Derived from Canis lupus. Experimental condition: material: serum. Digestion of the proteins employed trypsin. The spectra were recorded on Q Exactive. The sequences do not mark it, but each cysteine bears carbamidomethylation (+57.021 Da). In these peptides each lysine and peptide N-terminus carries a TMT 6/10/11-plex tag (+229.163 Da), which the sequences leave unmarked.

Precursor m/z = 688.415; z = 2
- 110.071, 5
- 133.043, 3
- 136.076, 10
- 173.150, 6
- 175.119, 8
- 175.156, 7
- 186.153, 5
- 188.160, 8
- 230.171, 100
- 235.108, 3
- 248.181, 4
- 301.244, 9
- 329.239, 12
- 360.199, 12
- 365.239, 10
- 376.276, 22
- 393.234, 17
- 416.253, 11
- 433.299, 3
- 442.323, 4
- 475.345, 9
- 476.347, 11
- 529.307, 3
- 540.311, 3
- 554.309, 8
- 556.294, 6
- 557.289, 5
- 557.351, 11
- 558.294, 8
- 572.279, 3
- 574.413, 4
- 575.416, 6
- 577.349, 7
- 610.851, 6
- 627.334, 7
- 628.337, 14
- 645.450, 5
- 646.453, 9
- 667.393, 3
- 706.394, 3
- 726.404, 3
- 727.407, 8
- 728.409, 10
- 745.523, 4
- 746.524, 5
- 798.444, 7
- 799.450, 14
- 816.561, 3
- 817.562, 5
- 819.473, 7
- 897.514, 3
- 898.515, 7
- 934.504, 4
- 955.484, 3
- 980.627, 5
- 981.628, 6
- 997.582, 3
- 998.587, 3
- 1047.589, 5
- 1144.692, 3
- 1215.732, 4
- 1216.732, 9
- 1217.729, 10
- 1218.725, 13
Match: VLDLEGSGK [very high, 99%]
Monoisotopic mass: 1374.8124 Da
Intensity explained: 35%
Cleavages seen: 7 of 8
From protein: Ficolin 2 (FCN2, A0A8C0PRX5)
Location: 34-42
Residues the ladder does not order: G6-S7
Peaks accounted for:
tag ion 230.17
a1 301.24
b1 329.24
y1 376.28
y2 433.30
b2 442.32
b3 557.35
y4 577.35
y5 706.39
y6 819.47
y7 934.50
y8 1047.59